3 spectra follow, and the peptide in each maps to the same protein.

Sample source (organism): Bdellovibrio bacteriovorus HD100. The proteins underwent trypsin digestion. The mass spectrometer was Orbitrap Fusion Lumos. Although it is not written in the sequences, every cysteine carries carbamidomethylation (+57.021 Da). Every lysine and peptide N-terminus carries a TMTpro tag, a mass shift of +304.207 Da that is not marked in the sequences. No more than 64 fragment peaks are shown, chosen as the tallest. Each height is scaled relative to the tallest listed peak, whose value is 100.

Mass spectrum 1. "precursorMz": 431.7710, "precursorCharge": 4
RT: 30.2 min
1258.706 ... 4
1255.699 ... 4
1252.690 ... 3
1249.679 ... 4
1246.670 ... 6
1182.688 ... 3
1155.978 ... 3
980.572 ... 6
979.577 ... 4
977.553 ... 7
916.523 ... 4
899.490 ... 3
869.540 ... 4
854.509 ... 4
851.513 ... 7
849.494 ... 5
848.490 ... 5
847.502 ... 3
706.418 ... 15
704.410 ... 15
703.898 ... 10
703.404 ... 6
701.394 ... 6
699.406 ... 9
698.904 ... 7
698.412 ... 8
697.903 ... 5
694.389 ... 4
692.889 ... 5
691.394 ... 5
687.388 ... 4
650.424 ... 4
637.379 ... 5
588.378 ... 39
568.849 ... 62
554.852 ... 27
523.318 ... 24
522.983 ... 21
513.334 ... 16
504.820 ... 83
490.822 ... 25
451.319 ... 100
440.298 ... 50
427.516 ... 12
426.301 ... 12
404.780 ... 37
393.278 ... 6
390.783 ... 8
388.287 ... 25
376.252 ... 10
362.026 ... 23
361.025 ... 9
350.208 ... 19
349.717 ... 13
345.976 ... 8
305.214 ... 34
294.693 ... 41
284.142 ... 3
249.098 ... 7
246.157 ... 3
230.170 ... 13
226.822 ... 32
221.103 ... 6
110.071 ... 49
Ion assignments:
451.319,y1
588.378,y2
294.693,y2++
916.523,y5
376.252,b1
404.780,b2++
440.298,b3++
504.820,b4++
568.849,b5++
637.379,b6++
699.406,y3-NH3
350.208,y3-NH3++
899.490,y5-NH3
427.516,precursor-NH3++++
110.071,imm. H
305.214,cleaved tag
Peptide call: AKAEQHK - confident, 99%

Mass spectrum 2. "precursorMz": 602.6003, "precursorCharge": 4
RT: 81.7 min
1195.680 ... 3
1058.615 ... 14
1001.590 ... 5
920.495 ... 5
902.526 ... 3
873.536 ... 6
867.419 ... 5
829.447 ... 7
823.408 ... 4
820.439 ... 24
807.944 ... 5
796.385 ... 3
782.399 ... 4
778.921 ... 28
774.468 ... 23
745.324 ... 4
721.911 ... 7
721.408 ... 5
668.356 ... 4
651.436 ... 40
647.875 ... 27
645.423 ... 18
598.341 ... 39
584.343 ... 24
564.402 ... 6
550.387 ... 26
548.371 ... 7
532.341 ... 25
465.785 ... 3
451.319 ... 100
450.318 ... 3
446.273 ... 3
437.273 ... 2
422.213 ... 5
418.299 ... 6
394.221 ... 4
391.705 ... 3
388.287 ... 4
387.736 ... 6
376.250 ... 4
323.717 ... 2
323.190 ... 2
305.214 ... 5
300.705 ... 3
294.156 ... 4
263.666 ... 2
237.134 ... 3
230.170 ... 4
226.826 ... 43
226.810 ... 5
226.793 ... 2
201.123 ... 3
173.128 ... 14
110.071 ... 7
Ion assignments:
451.319,y1
550.387,y2
651.436,y3
418.299,b1
532.341,b2
645.423,b3
774.468,b4
873.536,b5
1001.590,b7
1058.615,b8
1195.680,b9
598.341,b9++
647.875,b10++
721.408,b11++
778.921,b12++
829.447,b13++
820.439,b13-H2O++
920.495,b15-H2O++
173.128,int TV-CO
201.123,int TV
237.134,int HV
294.156,int GHV
110.071,imm. H
305.214,cleaved tag
721.911,b11++ isotope
Peptide call: LNLEVGAGHVFDTVTVK - confident, 99%

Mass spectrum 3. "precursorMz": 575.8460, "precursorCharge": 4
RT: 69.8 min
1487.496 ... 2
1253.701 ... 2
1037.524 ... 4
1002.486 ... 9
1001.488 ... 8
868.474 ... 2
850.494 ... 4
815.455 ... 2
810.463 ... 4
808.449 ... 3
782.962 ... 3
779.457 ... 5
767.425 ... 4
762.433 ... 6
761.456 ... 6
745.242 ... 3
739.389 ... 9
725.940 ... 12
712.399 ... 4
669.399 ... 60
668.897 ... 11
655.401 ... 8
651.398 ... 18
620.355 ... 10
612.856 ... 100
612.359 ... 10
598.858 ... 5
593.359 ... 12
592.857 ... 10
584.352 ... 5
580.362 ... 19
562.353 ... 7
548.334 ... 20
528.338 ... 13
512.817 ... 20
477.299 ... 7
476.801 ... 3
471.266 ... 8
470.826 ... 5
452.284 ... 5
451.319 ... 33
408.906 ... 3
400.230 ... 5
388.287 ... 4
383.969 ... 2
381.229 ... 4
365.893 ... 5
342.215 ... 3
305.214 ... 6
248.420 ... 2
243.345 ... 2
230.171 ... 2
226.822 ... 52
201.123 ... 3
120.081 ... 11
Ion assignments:
451.319,y1
580.362,y2
651.398,y3
779.457,y4
850.494,y5
477.299,b3++
512.817,b4++
548.334,b5++
612.856,b6++
669.399,b7++
725.940,b8++
761.456,b9++
562.353,y2-H2O
762.433,y4-NH3
381.229,y4-H2O++
305.214,cleaved tag
Peptide call: TDKAAEIIAQAEK - confident, 99%
Apparently also in the isolation window: LSDFTGTDLAGPAR, 3+, precursor 575.64. Ions: y4 400.230, y5 471.266, y6 584.352, b3 620.355, b4 767.425, b5 868.474

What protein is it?
Glycine dehydrogenase (decarboxylating) (gcvP, Q6MPZ6).

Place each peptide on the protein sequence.
LNLEVGAGHVFDTVTVK (376-392), TDKAAEIIAQAEK (393-405), AKAEQHK (634-640).

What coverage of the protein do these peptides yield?
The sequence coverage is 37 of 958 residues, equal to 4%.